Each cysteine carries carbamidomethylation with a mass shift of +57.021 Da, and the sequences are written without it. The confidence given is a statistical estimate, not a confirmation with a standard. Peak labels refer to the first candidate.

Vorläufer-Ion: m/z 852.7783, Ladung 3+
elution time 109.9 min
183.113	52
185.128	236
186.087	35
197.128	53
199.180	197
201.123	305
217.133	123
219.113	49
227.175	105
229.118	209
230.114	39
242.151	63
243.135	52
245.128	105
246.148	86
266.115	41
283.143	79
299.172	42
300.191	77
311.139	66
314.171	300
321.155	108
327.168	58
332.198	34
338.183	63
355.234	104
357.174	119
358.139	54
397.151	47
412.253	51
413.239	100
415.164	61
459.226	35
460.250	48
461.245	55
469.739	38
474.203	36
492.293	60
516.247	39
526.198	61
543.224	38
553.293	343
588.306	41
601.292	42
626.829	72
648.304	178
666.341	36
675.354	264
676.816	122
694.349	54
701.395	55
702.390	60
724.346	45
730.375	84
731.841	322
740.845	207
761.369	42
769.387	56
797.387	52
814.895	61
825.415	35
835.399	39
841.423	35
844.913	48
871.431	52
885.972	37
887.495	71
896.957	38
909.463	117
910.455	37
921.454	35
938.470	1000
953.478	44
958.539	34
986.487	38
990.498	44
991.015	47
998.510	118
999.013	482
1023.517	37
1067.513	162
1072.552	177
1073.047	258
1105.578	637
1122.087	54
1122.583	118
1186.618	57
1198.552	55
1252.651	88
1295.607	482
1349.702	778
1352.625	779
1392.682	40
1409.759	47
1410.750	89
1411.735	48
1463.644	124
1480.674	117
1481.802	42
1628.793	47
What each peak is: 332.198 -> y3 +QGK | 460.250 -> y4 +Q | 588.306 -> y5 +Q | 701.395 -> y6 +L | 887.495 -> y8 +SV | 958.539 -> y9 +A | 1410.750 -> y13 | 885.972 -> y17 2+ | 999.013 -> y19 2+ +PE | 1072.552 -> y20 2+ +F | 1122.087 -> y21 2+ +V | 1186.618 -> y22 2+ +E | 185.128 -> b2 +AL | 314.171 -> b3 +E | 413.239 -> b4 +V | 835.399 -> b16 2+ | 990.498 -> y19-NH3 2+ | 986.487 -> b9-H2O | 1073.047 -> y20 2+ isotope | 1122.583 -> y21 2+ isotope
Best candidate: ALEVFPEFAAAHSN(deam)LASVLQQQGK
Estimated probability: 80%

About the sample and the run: The sample comes from Cricetulus griseus. Recorded for this sample: strain: CHO-K1 (monoclonal antibody producing); material: cells; medium: SFM-II; treatment: 37 °C (no shift). Proteolytic enzyme: trypsin. Setup: Orbitrap Eclipse, HCD.